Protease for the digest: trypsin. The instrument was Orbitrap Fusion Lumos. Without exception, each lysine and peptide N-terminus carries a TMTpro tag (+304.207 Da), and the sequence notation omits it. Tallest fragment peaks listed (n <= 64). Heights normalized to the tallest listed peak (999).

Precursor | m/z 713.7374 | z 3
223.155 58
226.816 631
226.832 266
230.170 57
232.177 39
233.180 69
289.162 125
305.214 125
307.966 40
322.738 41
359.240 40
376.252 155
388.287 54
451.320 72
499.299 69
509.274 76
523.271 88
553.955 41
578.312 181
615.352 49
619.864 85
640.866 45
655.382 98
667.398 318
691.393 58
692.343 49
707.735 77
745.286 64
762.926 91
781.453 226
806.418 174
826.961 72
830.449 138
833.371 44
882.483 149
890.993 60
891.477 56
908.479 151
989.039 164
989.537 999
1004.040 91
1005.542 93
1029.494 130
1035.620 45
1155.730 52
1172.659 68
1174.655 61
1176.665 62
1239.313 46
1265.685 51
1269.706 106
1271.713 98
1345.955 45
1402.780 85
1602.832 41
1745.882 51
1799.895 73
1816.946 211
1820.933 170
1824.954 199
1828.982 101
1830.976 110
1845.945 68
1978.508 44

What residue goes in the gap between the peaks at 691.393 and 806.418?
The observed gap, 115.025, agrees with the residue mass of aspartate (D), 115.027.

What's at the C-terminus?
Arginine (R).

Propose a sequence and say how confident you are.
ASDLDKASQQQLAR
Probability: 0.99

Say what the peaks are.
y9 2+	667.398
y11 2+	781.453
b3	578.312
b5	806.418
b1	376.252
y13 2+	882.483
y7	830.449
intact tag	305.214
b7 2+	655.382
b9 2+	762.926
b6 2+	619.864
parent-H2O 3+	707.735
b10 2+	826.961
b11 2+	890.993
b4	691.393
y5	615.352
y3	359.240